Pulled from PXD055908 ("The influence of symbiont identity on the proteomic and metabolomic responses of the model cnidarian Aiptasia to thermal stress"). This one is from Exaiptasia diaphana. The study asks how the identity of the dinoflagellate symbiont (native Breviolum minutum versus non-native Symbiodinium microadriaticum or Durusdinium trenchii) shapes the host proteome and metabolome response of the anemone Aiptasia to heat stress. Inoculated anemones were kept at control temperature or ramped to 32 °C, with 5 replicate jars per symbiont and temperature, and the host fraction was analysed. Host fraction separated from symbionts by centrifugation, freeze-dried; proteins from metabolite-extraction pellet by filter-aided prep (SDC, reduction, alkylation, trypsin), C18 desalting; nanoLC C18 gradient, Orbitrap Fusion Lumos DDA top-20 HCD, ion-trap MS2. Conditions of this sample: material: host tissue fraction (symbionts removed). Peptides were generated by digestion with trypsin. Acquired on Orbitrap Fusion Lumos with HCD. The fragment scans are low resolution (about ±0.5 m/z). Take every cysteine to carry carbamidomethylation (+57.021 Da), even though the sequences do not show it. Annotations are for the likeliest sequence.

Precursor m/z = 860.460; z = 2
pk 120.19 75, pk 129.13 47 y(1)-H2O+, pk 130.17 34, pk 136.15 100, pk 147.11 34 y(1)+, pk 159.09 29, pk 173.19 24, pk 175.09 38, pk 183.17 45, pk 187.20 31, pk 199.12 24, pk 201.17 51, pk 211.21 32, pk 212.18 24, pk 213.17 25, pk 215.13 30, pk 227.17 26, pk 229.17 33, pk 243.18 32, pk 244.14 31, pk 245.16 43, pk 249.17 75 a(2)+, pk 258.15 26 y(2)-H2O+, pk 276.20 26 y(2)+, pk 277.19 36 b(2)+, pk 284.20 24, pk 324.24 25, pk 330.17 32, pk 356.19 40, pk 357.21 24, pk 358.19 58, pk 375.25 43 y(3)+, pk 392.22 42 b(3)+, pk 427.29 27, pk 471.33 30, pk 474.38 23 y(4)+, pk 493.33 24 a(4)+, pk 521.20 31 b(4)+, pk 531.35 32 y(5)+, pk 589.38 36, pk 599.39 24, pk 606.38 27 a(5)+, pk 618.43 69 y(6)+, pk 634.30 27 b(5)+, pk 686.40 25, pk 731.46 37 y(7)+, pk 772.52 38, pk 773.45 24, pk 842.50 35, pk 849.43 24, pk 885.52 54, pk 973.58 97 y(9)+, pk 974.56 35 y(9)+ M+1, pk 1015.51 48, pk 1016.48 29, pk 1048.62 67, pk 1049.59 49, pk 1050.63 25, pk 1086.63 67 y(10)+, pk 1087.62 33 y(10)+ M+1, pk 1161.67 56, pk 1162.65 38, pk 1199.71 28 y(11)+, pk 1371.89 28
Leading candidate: YLDELLNQLSGVVEK (0.99)
PTMs: none
Formula: C77H126N18O26
Intensity explained: 35%
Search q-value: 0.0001
From protein: SCD domain-containing protein (A0A913YTU2)
Taxon: Exaiptasia diaphana